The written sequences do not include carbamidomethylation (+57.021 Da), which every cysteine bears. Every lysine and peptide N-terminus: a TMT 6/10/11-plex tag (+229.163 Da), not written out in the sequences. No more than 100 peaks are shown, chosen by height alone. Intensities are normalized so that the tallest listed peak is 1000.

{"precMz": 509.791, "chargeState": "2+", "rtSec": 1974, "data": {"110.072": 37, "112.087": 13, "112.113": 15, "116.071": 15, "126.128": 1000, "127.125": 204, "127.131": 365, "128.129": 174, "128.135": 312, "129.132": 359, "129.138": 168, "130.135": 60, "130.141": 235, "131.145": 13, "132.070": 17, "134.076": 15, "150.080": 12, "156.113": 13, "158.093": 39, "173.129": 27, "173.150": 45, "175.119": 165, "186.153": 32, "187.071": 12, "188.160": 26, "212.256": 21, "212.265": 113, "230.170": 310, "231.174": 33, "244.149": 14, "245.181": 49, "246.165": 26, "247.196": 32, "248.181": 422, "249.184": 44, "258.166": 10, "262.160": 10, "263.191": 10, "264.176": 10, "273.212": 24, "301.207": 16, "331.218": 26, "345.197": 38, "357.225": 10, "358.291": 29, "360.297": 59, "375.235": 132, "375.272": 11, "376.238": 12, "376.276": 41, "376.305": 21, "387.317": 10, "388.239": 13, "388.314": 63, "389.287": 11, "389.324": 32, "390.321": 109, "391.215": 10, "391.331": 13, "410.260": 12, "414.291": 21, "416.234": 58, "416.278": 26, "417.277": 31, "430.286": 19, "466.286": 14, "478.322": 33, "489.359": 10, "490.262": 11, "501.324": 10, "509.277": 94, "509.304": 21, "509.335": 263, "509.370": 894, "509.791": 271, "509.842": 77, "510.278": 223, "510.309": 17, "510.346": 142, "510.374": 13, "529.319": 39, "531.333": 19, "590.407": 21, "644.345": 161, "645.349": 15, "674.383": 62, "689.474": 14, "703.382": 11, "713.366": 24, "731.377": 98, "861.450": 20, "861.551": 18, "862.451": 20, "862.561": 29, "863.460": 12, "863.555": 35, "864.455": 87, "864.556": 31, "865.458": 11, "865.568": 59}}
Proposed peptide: DAIDSIR (prob. 0.99)
Formula: C40[13C]4H76N11[15N]O15; Organism: Synechococcus elongatus; Measured neutral mass: 1017.567 Da
What each peak is: 112.09 -> R-NH3 immonium; 126.13 -> reporter ion; 127.13 -> reporter ion; 127.13 -> reporter ion; 128.13 -> reporter ion; 128.14 -> reporter ion; 129.13 -> reporter ion; 129.14 -> reporter ion; 130.14 -> reporter ion; 130.14 -> reporter ion; 131.15 -> reporter ion; 158.09 -> y1-NH3; 175.12 -> y1; 230.17 -> tag ion; 231.17 -> tag ion isotope; 345.20 -> b1; 357.23 -> y3-H2O; 375.24 -> y3; 376.24 -> y3 isotope; 388.24 -> a2; 416.23 -> b2; 490.26 -> y4; 501.32 -> a3; 509.79 -> prec++; 529.32 -> b3; 644.35 -> b4; 645.35 -> b4 isotope; 674.38 -> y6; 703.38 -> a5; 713.37 -> b5-H2O; 731.38 -> b5

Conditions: This sample is of Synechococcus elongatus PCC 7942 = FACHB-805 origin. Sample details: strain: PCC 7942; method: TMT labelling, nanoLC-MS/MS Q Exactive HF-X, HCD DDA; mixed conditions: uninduced, 2 h induced, 4 h induced degron system (3 replicates each). Digestion of the proteins employed trypsin.